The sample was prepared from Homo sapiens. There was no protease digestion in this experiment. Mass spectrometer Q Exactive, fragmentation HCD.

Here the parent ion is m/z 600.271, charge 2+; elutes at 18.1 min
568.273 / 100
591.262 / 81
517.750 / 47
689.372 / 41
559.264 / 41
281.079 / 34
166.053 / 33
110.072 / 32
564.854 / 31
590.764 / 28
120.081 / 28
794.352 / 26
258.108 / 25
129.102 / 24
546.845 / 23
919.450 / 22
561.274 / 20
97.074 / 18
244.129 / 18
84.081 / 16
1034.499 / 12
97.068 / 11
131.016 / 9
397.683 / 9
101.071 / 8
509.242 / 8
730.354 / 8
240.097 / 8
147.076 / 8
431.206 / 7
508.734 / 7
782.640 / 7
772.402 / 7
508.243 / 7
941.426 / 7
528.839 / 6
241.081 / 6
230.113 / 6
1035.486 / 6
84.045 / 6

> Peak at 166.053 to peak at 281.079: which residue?
Observed difference: 115.026. Matching residue: aspartate (D). Residue mass: 115.027.

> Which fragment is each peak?
- y1, 166.053
- y2, 281.079
- b4, 561.274
- b5, 689.372
- b7, 919.450
- b8, 1034.499
- b8^2, 517.750
- b6-H2O, 772.402
- b8-H2O^2, 508.734
- b8-NH3^2, 509.242
- parent-CH4SO^2, 568.273
- parent-H2O^2, 591.262
- Imm-E-H2O, 84.045
- Imm-K-NH3, 84.081
- Imm-Q, 101.071
- Imm-F, 120.081

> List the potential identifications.
REFQKTEDM[+15.9949] (0.99)

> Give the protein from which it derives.
DISP complex protein LRCH3 (LRCH3, Q96II8), residues 427 to 435.

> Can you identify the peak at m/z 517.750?
The annotation at m/z 517.750 is b8^2, which stands for the first 8 residues (REFQKTED), charge 2+.

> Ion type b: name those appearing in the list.
b4, b5, b7 and b8.

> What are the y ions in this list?
y1 and y2.